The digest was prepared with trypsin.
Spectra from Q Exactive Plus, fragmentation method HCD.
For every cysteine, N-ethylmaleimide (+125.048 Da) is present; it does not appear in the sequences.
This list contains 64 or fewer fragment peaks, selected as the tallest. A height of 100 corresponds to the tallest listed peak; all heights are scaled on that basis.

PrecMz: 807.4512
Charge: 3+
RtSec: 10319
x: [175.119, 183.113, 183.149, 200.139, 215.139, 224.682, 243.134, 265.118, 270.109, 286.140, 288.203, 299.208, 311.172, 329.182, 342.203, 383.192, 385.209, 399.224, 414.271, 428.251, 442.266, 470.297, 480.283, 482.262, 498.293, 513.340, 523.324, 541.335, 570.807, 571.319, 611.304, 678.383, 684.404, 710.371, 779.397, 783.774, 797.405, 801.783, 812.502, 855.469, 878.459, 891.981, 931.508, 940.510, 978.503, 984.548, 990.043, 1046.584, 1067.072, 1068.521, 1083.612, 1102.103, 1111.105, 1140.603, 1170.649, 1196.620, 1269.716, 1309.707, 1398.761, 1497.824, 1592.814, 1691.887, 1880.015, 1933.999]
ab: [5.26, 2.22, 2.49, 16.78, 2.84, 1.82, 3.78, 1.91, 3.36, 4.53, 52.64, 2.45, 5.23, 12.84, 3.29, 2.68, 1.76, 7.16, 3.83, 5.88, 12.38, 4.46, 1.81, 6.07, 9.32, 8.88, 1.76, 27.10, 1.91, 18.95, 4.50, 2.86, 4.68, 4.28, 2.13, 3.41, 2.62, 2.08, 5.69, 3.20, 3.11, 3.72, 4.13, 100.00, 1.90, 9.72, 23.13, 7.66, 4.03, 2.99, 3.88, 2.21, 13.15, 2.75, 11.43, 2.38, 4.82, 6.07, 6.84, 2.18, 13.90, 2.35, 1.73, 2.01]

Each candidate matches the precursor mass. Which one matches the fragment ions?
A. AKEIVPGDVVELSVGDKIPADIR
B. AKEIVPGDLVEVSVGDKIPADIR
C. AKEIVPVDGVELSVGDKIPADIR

B, which is AKEIVPGDLVEVSVGDKIPADIR. Match counts for b and y ions: 19 for A, 22 for B and 19 for C.

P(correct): 0.99
Identified fragments: y1 175.119; b2-NH3 183.113; b2 200.139; EI-CO internal 215.139; EI internal 243.134; PGD internal 270.109; GDL internal 286.140; y2 288.203; b3-H2O 311.172; b3 329.182; EIV internal 342.203; PGDL internal 383.192; GDLV internal 385.209; a4 414.271; b4 442.266; KEIV internal 470.297; PGDLV internal 482.262; a5 513.340; b5-H2O 523.324; b5 541.335; y5 571.319; PGDLVE internal 611.304; b7-NH3 678.383; y6 684.404; y22+++ 783.774; prec-NH3+++ 801.783; y7 812.502; y17++ 891.981; y18-H2O++ 931.508; y18++ 940.510; y9 984.548; y19++ 990.043; y20++ 1046.584; b21++ 1067.072; y10 1083.612; y21-H2O++ 1102.103; y21++ 1111.105; y11 1170.649; y12 1269.716; y13 1398.761; y14 1497.824; y18 1880.015